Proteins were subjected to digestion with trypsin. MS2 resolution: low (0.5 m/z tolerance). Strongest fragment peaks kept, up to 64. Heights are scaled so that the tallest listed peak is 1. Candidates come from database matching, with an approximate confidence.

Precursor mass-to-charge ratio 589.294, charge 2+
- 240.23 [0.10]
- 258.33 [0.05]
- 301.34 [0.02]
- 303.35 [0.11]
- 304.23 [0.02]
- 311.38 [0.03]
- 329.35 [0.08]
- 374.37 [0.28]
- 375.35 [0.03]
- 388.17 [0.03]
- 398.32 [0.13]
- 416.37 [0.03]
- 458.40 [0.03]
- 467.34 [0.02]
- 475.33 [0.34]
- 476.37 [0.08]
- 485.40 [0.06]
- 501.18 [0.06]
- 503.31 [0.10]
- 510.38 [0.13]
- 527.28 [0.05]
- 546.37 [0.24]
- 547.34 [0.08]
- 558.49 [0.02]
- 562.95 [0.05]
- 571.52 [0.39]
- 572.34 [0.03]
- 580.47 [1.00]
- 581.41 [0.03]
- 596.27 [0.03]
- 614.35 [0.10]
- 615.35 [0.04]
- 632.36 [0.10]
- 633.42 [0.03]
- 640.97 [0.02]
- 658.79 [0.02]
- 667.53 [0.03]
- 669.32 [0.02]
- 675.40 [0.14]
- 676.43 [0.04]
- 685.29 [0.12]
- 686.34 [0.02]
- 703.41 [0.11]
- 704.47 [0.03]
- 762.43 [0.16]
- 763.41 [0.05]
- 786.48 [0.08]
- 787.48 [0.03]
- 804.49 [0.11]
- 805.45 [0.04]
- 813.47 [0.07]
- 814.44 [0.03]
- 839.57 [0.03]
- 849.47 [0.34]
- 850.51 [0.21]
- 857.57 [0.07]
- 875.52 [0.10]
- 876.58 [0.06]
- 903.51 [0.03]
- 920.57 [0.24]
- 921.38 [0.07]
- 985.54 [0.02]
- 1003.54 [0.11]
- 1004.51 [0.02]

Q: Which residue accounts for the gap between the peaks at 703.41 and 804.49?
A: The gap amounts to 101.08; the matching residue is threonine (T) at residue mass 101.05.

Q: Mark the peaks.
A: 303.35 (y2 +QR) | 374.37 (y3 +A) | 475.33 (y4 +T) | 546.37 (y5 +A) | 675.40 (y6 +E) | 762.43 (y7 +S) | 849.47 (y8 +S) | 920.57 (y9 +A) | 510.38 (y10++ +V) | 258.33 (b3 +GTV) | 329.35 (b4 +A) | 416.37 (b5 +S) | 503.31 (b6 +S) | 632.36 (b7 +E) | 703.41 (b8 +A) | 804.49 (b9 +T) | 875.52 (b10 +A) | 1003.54 (b11 +Q) | 458.40 (y4-NH3) | 903.51 (y9-NH3) | 240.23 (b3-H2O) | 311.38 (b4-H2O) | 398.32 (b5-H2O) | 485.40 (b6-H2O) | 614.35 (b7-H2O) | 685.29 (b8-H2O) | 786.48 (b9-H2O) | 857.57 (b10-H2O) | 985.54 (b11-H2O) | 301.34 (a4) | 580.47 (p-H2O++) | 375.35 (y3 isotope) | 476.37 (y4 isotope) | 547.34 (y5 isotope) | 615.35 (b7-H2O isotope) | 633.42 (b7 isotope) | 676.43 (y6 isotope) | 686.34 (b8-H2O isotope) | 704.47 (b8 isotope) | 763.41 (y7 isotope) | 787.48 (b9-H2O isotope) | 805.45 (b9 isotope) | 850.51 (y8 isotope) | 876.58 (b10 isotope) | 921.38 (y9 isotope) | 1004.51 (b11 isotope)

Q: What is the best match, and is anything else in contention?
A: GTVASSEATAQR
Confidence: secure

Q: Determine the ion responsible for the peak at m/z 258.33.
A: The identity of the m/z 258.33 peak is b3: the first 3 residues (GTV), charge 1+.

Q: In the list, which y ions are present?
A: y2, y3, y4, y5, y6, y7, y8, y9 and y10.

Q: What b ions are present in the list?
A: b3, b4, b5, b6, b7, b8, b9, b10 and b11.